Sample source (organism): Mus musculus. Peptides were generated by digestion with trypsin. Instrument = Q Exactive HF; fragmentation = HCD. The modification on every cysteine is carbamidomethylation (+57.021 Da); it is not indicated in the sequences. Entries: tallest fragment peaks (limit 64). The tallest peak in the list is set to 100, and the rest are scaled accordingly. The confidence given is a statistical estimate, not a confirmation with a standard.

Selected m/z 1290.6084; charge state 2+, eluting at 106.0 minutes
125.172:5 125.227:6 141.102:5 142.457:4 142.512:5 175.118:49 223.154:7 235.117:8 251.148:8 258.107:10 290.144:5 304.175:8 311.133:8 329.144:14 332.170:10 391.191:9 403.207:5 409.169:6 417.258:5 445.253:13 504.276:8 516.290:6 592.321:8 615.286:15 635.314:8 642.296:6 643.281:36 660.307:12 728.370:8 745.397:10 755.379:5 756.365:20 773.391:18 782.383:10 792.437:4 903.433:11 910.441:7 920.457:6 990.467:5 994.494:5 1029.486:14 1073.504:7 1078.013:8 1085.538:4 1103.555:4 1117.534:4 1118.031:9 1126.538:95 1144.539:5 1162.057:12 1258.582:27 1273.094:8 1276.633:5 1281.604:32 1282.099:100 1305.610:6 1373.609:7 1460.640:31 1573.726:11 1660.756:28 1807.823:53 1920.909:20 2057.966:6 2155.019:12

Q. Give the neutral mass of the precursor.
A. 2579.202 Da, found by subtracting 1.00728 from the m/z and multiplying the difference by 2.

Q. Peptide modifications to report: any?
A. No, nothing to report.

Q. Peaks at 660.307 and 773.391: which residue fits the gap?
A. A difference of 113.084 is observed; it matches leucine or isoleucine (L/I), residue mass 113.084.

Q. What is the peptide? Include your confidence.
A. QEAPPHIFSISDNAYQFMLTDR
Confidence: 0.99

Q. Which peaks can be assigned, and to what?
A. y1 (175.118); internal HI-CO (223.154); internal PH (235.117); internal HI (251.148); b2 (258.107); y2 (290.144); b3-H2O (311.133); b3 (329.144); internal PPH (332.170); y3 (391.191); internal APPH (403.207); b4-NH3 (409.169); internal PPHI (445.253); y4 (504.276); internal PPHIF (592.321); y5 (635.314); b6-H2O (642.296); b6-NH3 (643.281); b6 (660.307); a7 (745.397); b7-H2O (755.379); b7-NH3 (756.365); b7 (773.391); y6 (782.383); b8-NH3 (903.433); y7 (910.441); b8 (920.457); b9-NH3 (990.467); y17(2+) (1029.486); y8 (1073.504); y18(2+) (1078.013); b10-NH3 (1103.555); y19-H2O(2+) (1117.534); y19-NH3(2+) (1118.031); y19(2+) (1126.538); y9 (1144.539); y20(2+) (1162.057); y10 (1258.582); prec-H2O(2+) (1281.604); prec-NH3(2+) (1282.099); b12-NH3 (1305.610); y11 (1373.609); y12 (1460.640); y13 (1573.726); y14 (1660.756); y15 (1807.823); y16 (1920.909); y17 (2057.966); y18 (2155.019)

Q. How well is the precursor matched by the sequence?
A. Using the theoretical m/z of 1290.6130, one obtains an error of -3.6 ppm.

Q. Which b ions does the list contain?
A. b2, b3, b6, b7 and b8.